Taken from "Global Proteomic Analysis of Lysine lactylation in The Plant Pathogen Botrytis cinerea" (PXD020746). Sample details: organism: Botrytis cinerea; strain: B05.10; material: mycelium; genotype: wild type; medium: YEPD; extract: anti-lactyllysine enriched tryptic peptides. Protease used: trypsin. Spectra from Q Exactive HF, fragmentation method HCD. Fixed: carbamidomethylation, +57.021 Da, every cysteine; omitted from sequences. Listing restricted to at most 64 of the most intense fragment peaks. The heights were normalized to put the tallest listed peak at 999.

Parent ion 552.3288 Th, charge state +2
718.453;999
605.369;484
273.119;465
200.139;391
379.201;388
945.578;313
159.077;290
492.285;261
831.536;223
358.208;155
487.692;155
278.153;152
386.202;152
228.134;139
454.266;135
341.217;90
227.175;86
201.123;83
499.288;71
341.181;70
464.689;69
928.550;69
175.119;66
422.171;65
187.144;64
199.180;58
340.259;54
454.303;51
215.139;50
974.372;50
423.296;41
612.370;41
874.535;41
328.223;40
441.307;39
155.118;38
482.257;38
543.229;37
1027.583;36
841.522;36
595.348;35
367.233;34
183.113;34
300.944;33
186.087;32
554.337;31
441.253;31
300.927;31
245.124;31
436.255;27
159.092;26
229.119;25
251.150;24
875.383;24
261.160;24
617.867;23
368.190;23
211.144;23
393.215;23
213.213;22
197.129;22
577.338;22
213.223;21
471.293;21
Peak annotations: 159.077 b_2; 186.087 internal AN; 187.144 internal IT-CO; 197.129 internal IT-H2O; 199.180 internal IL-CO; 200.139 internal NI-CO; 215.139 internal IT; 227.175 internal IL; 228.134 internal NI; 245.124 a_3; 273.119 b_3; 278.153 y_2; 328.223 internal LIT; 340.259 internal ILL; 341.217 internal NIL; 358.208 a_4; 368.190 b_4-H2O; 379.201 y_3; 386.202 b_4; 441.307 internal LLIT; 454.303 internal NILL; 471.293 a_5; 482.257 b_5-NH3; 492.285 y_4; 499.288 b_5; 595.348 b_6-NH3; 605.369 y_5; 612.370 b_6; 718.453 y_6; 831.536 y_7; 928.550 y_8-NH3; 945.578 y_8
Interpretation: SANILLITMK - 99%
PTMs: none; Chemical formula: C49H90N12O14S; Monoisotopic mass: 1102.6420 Da; Precursor error: +0.9 ppm; Matched intensity: 79%; Backbone bonds with an ion: 7 of 9; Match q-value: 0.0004; Order taken from the database: S1-A2, M9-K10